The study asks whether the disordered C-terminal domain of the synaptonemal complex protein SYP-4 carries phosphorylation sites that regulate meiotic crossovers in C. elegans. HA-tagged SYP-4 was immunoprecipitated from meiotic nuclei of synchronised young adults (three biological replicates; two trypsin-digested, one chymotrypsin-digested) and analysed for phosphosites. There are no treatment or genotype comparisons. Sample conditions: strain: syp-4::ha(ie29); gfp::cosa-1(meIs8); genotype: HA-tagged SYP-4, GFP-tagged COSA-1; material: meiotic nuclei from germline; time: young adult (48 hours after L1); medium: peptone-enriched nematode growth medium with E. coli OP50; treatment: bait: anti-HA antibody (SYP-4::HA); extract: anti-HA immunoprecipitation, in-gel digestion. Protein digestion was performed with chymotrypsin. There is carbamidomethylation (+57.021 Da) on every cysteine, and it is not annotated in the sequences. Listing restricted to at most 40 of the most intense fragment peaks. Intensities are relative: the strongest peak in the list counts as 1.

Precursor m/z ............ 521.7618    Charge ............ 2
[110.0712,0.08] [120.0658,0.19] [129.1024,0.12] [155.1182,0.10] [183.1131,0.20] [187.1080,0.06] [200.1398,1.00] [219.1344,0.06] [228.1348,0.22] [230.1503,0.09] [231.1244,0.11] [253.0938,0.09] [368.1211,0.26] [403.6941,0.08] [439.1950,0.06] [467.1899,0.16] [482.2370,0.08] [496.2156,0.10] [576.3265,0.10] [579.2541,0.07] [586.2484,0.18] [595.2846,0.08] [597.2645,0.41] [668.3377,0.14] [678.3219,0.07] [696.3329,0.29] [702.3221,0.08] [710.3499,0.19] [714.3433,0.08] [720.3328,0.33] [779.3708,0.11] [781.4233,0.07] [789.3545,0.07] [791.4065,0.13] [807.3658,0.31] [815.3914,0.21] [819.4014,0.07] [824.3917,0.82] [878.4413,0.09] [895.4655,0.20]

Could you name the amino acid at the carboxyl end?
Threonine [T].

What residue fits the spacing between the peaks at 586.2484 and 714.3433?
The gap equals 128.0949 and corresponds to lysine (K), which has a residue mass of 128.0950.

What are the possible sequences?
NLTKHDDVT (prob. 0.99)

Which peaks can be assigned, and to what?
110.0712 (immonium H); 120.0658 (y1); 200.1398 (a2); 219.1344 (y2); 228.1348 (b2); 230.1503 (internal TK); 253.0938 (internal HD); 368.1211 (internal HDD); 403.6941 (b7-H2O 2+); 467.1899 (internal HDDV); 482.2370 (internal TKHD); 496.2156 (internal KHDD); 576.3265 (b5-H2O); 586.2484 (y5); 696.3329 (y6-H2O); 714.3433 (y6); 807.3658 (b7-NH3); 815.3914 (y7); 824.3917 (b7)

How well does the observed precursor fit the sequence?
From the calculated m/z, 521.7618, an error of 0.0 ppm follows.